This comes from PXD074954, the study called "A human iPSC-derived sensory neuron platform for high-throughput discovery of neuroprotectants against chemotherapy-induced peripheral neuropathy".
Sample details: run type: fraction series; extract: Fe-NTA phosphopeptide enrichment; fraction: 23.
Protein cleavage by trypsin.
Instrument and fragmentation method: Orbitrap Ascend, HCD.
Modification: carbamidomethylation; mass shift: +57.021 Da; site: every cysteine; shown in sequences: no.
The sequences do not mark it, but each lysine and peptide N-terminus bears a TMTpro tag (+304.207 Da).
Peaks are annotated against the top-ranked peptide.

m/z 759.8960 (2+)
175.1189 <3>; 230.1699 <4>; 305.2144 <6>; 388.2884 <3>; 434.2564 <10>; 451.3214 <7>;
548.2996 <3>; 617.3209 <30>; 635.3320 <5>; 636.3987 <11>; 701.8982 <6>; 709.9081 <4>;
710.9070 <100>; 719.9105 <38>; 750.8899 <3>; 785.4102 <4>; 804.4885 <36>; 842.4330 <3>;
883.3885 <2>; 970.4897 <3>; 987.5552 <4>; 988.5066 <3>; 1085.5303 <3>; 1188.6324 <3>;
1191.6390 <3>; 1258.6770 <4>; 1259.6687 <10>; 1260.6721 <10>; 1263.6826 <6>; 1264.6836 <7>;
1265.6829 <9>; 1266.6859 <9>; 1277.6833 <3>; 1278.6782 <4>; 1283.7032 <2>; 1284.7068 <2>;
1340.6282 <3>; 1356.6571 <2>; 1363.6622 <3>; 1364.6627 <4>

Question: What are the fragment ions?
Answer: y1 451.3214, y3 636.3987, y5 804.4885, y8 1085.5303, b1 434.2564, b3 548.2996, b6 883.3885, y8-H3PO4 987.5552, b4-H3PO4 617.3209, b6-H3PO4 785.4102, b7-H3PO4 842.4330, b8-H3PO4 970.4897, parent-H3PO4^2 710.9070, parent-H2O^2 750.8899, whole tag 305.2144

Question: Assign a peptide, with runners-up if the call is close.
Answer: EGGS[Phospho]PAGQK
Conf.: secure, 99%
Runners-up: none